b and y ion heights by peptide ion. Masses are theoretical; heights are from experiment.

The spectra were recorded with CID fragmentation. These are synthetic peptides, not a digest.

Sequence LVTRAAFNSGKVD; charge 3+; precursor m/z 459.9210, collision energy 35
134.045	1	y1
213.160	16	b2
233.113	1	y2
235.658	3	b4^2
253.134	2	y5^2
306.695	6	b6^2
310.156	8	y6^2
314.207	1	b3
361.208	1	y3
380.229	10	b7^2
383.690	7	y7^2
418.230	14	y4
419.209	5	y8^2
437.251	13	b8^2
454.727	3	y9^2
470.309	1	b4
480.767	6	b9^2
505.262	17	y5
532.778	2	y10^2
541.346	2	b5
573.325	3	b11^2
583.302	100	y11^2
612.383	7	b6
619.305	12	y6
622.859	10	b12^2
632.836	9	y12^2
759.451	6	b7
766.373	3	y7

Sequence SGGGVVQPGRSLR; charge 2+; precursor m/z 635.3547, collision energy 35
259.104	17	b4
288.203	6	y2
343.209	11	y6^2
358.172	49	b5
375.235	19	y3
407.238	9	y7^2
448.241	2	b10^2
457.241	42	b6
506.307	9	y9^2
534.817	8	y10^2
548.299	2	b12^2
563.328	19	y11^2
585.299	9	b7
588.358	4	y5
591.839	9	y12^2
685.410	57	y6
813.469	11	y7
895.474	100	b10
912.537	11	y8
982.506	15	b11
1068.627	15	y10
1095.591	64	b12

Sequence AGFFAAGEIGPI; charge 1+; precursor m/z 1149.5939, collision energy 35
494.240	4	b5
565.277	7	b6
585.324	4	y6
622.298	4	b7
656.361	4	y7
727.398	5	y8
751.341	37	b8
864.425	100	b9
874.467	3	y9
921.446	63	b10
1018.499	9	b11
1021.535	2	y10

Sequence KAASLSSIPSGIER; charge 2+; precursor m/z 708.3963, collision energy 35
271.176	2	b3
304.162	1	y2
358.208	2	b4
417.246	1	y3
471.293	14	b5
474.267	1	y4
558.325	8	b6
561.299	3	y5
608.830	3	y12^2
644.349	2	y13^2
645.357	9	b7
658.352	100	y6
758.441	42	b8
771.436	16	y7
855.493	1	b9
858.468	27	y8
945.500	57	y9
1058.584	11	y10
1112.631	2	b12
1145.616	13	y11
1216.653	14	y12
1241.674	4	b13
1287.690	15	y13

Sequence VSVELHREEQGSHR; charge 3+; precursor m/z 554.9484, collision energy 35
175.119	4	y1
187.108	5	b2
286.176	2	b3
312.178	2	y2
399.210	2	y3
411.235	9	b7^2
415.219	4	b4
456.231	11	y4
475.756	7	b8^2
499.742	18	y8^2
528.303	9	b5
540.278	13	b9^2
568.271	64	y9^2
584.290	8	y5
604.307	8	b10^2
624.813	64	y10^2
632.818	2	b11^2
665.362	9	b6
676.334	2	b12^2
689.335	100	y11^2
713.333	7	y6
738.869	88	y12^2
744.863	13	b13^2
782.385	74	y13^2
842.375	4	y7

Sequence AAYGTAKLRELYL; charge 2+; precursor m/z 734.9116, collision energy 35
295.165	9	y2
306.145	2	b3
363.166	3	b4
464.214	7	b5
466.769	4	b9^2
467.790	3	y7^2
503.308	7	y8^2
531.291	15	b10^2
535.251	7	b6
537.292	2	y4
553.832	11	y9^2
582.343	25	y10^2
587.833	28	b11^2
663.874	100	y11^2
669.364	36	b12^2
693.393	31	y5
699.393	10	y12^2
776.430	14	b8
806.477	48	y6
932.531	14	b9
934.572	41	y7
1005.609	41	y8
1061.574	10	b10
1106.657	12	y9
1163.678	20	y10
1174.658	18	b11
1326.742	4	y11